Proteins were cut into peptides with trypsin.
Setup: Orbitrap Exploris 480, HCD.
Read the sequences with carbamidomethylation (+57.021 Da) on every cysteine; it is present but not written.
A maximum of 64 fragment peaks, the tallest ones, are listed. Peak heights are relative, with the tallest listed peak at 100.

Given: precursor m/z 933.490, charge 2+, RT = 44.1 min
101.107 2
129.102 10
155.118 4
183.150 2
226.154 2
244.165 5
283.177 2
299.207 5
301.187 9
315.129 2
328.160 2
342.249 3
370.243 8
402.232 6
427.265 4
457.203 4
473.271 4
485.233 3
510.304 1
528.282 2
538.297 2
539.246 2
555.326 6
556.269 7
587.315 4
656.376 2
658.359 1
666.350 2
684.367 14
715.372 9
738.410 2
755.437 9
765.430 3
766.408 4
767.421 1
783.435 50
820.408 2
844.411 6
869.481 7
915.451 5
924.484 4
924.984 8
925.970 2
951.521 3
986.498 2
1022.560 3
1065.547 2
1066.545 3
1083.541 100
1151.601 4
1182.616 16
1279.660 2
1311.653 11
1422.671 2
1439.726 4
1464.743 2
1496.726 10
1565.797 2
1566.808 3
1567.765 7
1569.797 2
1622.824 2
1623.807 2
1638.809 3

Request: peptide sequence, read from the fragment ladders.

With a charge of 2+, the precursor at m/z 933.490 amounts to 1864.965 Da as a neutral molecule.

For the y series, read from the C-terminus and start from water plus a proton (19.018):
y2 244.165: +225.147 = tentatively K + P, order unknown
y3 301.187: +57.022 = G
y4 402.232: +101.045 = T
y5 473.271: +71.039 = A
y6 587.315: +114.044 = N
y7 658.359: +71.044 = A
y8 715.372: +57.013 = G
y9 844.411: +129.039 = E
y10 915.451: +71.040 = A
y11 986.498: +71.047 = A
y12 1083.541: +97.043 = P
y13 1182.616: +99.075 = V
y14 1311.653: +129.037 = E
y15 1439.726: +128.073 = Q
y? 1567.765: +128.039 = tentatively Q, or A + G, order unknown
y? 1638.809: +71.044 = A
Last y ion to MH+: 227.16 = tentatively K + V, order unknown

Stepping through the b ions from the N-terminus, beginning from a proton (1.007):
b? 299.207: +298.200 = a gap of unknown composition
b? 370.243: +71.036 = A
b? 427.265: +57.022 = G
b? 555.326: +128.061 = Q
b? 684.367: +129.041 = E
b? 783.435: +99.068 = V
b? 951.521: +168.086 = tentatively A + P, order unknown
b? 1022.560: +71.039 = A
b? 1151.601: +129.041 = E
b? 1279.660: +128.059 = tentatively Q, or A + G, order unknown
b? 1464.743: +185.083 = tentatively A + N, or G + Q, order unknown
b? 1565.797: +101.054 = T
b? 1622.824: +57.027 = G
From the end of the b ladder to the whole peptide (MH+, less water): 225.14 = tentatively K + P, order unknown

Together the steps give [gap 227.16]AAGQEVPAAEGANATG[gap 225.147], with each open stretch written as its mass.

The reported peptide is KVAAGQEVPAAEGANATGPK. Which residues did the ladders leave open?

The gap of 227.16 is KV, calculated 227.163.
The gap of 225.147 is PK, calculated 225.148.
Whole peptide: calculated 1864.964 Da, measured 1864.965.

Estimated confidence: very high
What each peak is: 101.107 -> a1, 129.102 -> y1-18, 226.154 -> y2-18, 244.165 -> y2, 283.177 -> y3-18, 299.207 -> b3, 301.187 -> y3, 315.129 -> GQE internal, 328.160 -> AAGQ internal, 342.249 -> a4, 370.243 -> b4, 402.232 -> y4, 427.265 -> b5, 473.271 -> y5, 485.233 -> y11-17^2, 538.297 -> b6-17, 555.326 -> b6, 587.315 -> y6, 656.376 -> a7, 658.359 -> y7, 666.350 -> b7-18, 684.367 -> b7, 715.372 -> y8, 755.437 -> a8, 765.430 -> b8-18, 766.408 -> b8-17, 783.435 -> b8, 844.411 -> y9, 915.451 -> y10, 924.484 -> precursor-18^2, 924.984 -> precursor-17^2, 951.521 -> b10, 986.498 -> y11, 1022.560 -> b11, 1083.541 -> y12, 1151.601 -> b12, 1182.616 -> y13, 1279.660 -> b14, 1311.653 -> y14, 1422.671 -> y15-17, 1439.726 -> y15, 1464.743 -> b16, 1496.726 -> y16, 1565.797 -> b17, 1566.808 -> b17 isotope, 1567.765 -> y17, 1622.824 -> b18, 1638.809 -> y18